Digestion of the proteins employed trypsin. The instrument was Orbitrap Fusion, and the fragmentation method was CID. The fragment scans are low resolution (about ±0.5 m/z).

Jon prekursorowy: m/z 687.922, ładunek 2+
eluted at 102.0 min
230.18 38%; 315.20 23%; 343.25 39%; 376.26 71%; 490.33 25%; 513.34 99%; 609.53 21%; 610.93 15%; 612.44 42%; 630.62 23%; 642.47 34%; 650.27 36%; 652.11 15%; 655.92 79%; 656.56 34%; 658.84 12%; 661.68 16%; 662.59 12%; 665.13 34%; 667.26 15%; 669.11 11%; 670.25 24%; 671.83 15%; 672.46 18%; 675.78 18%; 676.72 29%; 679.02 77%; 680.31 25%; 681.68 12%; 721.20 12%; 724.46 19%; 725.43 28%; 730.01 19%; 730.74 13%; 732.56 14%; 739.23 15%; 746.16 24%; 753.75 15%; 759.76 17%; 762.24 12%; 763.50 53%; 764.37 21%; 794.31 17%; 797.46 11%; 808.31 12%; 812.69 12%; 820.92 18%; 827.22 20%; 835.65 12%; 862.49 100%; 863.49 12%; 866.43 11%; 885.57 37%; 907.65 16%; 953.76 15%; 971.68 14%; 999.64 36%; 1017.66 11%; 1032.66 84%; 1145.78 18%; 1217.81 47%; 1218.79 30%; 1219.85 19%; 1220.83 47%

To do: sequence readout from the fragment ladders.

Neutral precursor mass: 1373.829 Da, from m/z 687.922 at charge 2+.

y series read C-terminus first; origin at water plus a proton (19.018):
y1 376.26: +357.24 = K(+229.16)
y2 513.34: +137.08 = H
y3 612.44: +99.10 = V
y4 725.43: +112.99 = L/I
y5 885.57: +160.14 = C(+57.02)
y6 1032.66: +147.09 = F
Delta (MH+ - last y): 342.18 = L/I with the terminal +229.16

b series | from N-terminus | start H+ (1.007):
b1 343.25: +342.24 = L/I with the terminal +229.16
b2 490.33: +147.08 = F
b3 650.27: +159.94 = C(+57.02)
b4 763.50: +113.23 = L/I
b5 862.49: +98.99 = V
b6 999.64: +137.15 = H
Going from the last b ion to the whole peptide (MH+ minus water): 357.19 = K(+229.16)

The spectrum is assigned to (+229.16)-IFC(+57.02)LVHK(+229.16), calculated mass 1373.826 Da. Note that the steps do not separate L from I.

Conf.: 0.99
Ions assigned: {"315.20": "a1+", "343.25": "b1+", "376.26": "y1+", "490.33": "b2+", "513.34": "y2+", "612.44": "y3+", "650.27": "b3+", "679.02": "parent-H2O++", "725.43": "y4+", "763.50": "b4+", "764.37": "b4+ 13C", "862.49": "b5+", "863.49": "b5+ 13C", "885.57": "y5+", "999.64": "b6+", "1032.66": "y6+"}